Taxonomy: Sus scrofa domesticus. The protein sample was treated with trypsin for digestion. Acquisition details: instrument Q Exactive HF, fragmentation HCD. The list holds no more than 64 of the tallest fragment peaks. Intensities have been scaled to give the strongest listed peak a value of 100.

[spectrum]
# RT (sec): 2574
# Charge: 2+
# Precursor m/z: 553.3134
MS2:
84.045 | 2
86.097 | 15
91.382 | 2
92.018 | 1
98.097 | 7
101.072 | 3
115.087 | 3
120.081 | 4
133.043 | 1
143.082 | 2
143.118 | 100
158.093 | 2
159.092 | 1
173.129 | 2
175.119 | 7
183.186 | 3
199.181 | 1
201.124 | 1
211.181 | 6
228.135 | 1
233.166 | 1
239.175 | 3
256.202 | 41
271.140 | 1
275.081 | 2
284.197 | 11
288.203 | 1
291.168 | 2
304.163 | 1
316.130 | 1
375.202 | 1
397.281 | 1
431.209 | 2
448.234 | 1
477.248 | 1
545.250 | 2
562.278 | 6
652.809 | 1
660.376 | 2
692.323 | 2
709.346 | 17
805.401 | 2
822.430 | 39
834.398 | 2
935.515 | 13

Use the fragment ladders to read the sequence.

Converting the precursor at m/z 553.3134 (2+) to neutral mass gives 1104.612 Da.

From a start of water plus a proton (19.018), the y ions read from the C-terminal end:
y1 175.119: +156.101 = R
y2 288.203: +113.084 = L/I
y3 448.234: +160.031 = C(+57.02)
y4 562.278: +114.044 = N
y5 709.346: +147.068 = F
y6 822.430: +113.084 = L/I
y7 935.515: +113.085 = L/I
From the end of the y ladder to the whole peptide (MH+): 170.10 = L/I with the terminal +57.02

In the b series, reading runs from the N-terminus and begins at a proton (1.007):
b? 284.197: +283.190 = a gap, not read here
b? 397.281: +113.084 = L/I

The matching sequence is (+57.02)-ILLFNC(+57.02)LR, which has a calculated mass of 1104.611 Da. The masses do not tell L from I, so that choice is not read from the ladders.

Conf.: 0.90
Annotated peaks:
86.10 imm L/I
120.08 imm F
133.04 imm C(cam)
143.12 a1
158.09 y1-NH3
175.12 y1
256.20 a2
275.08 internal NC(+57.02)
284.20 b2
288.20 y2
375.20 internal LFN
397.28 b3
431.21 y3-NH3
448.23 y3
545.25 y4-NH3
562.28 y4
692.32 y5-NH3
709.35 y5
805.40 y6-NH3
822.43 y6
935.52 y7